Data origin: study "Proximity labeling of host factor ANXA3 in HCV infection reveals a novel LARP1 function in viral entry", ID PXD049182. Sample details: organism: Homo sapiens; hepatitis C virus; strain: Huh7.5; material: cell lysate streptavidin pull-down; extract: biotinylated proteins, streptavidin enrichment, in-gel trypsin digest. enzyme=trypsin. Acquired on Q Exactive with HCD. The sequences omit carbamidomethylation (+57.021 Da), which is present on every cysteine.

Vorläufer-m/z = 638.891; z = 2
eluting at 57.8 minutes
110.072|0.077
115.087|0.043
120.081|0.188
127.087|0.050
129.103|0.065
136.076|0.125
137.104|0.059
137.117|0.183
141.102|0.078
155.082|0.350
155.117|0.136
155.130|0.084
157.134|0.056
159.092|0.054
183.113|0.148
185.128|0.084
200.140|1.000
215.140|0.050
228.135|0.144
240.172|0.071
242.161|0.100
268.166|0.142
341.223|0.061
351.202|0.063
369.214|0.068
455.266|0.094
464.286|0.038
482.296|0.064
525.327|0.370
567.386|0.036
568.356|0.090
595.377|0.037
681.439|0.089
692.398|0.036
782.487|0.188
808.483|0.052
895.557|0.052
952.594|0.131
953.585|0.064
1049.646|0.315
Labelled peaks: 155.13 y1 +K(+8.01); 242.16 y2 +S; 455.27 y4 +NV; 568.36 y5 +L; 681.44 y6 +L; 782.49 y7 +T; 952.59 y9 +GI; 1049.65 y10 +P; 525.33 y10^2; 228.14 b2 +NI; 137.12 y1-H2O; 692.40 b7-NH3; 200.14 a2; 127.09 internal-PG-CO; 155.08 internal-PG; 215.14 internal-IT; 268.17 internal-IPG; 369.21 internal-PGIT; 482.30 internal-PGITL
Interpretation: NIPGITLLNVSK(+8.01) (confidence 99%)
PTMs: a heavy SILAC label on K12
Formula: C51[13C]6H101N13[15N]2O17
Monoisotopic mass: 1275.7642 Da
Bonds covered: 8 of 11
Protein match: Large ribosomal subunit protein uL4 (RPL4, P36578)
Location: 223-234